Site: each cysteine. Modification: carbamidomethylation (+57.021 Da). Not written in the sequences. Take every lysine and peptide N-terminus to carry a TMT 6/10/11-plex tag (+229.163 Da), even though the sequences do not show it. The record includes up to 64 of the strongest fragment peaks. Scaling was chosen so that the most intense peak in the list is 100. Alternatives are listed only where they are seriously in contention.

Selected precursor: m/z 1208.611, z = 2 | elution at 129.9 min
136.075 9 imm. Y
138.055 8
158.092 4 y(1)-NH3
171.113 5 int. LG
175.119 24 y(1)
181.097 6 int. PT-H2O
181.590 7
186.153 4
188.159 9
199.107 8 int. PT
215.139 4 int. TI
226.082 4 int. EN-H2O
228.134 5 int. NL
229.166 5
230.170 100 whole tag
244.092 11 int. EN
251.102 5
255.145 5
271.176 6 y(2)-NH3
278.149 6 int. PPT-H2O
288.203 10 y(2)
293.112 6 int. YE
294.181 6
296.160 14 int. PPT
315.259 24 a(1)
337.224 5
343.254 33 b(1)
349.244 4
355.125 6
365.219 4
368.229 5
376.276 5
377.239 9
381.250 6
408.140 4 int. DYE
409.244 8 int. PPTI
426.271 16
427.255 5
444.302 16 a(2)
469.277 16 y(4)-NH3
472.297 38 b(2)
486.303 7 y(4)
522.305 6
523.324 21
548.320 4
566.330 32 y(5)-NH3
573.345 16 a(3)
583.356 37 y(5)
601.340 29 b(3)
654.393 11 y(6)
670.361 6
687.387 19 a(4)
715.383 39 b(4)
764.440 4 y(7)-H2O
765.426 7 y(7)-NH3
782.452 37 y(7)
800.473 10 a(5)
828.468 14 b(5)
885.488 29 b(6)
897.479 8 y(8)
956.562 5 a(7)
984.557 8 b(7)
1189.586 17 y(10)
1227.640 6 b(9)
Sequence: LEENLGVQDYEDQAPPTIR (secure)
Modifications: only the fixed ones
Elemental formula: C102[13C]4H167N26[15N]O37
Calculated mass: 2415.2121 Da
Order not shown by the fragments: Q8-D9, Y10-E11, P16-T17

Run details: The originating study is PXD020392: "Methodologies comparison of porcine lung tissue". organism=Sus scrofa domesticus. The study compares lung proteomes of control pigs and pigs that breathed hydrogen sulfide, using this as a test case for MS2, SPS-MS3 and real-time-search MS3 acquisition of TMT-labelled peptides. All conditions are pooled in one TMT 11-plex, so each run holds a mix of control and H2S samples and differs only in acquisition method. The peptides come from proteins digested with trypsin. Tandem mass spectra were obtained on Orbitrap Fusion Lumos by means of HCD fragmentation.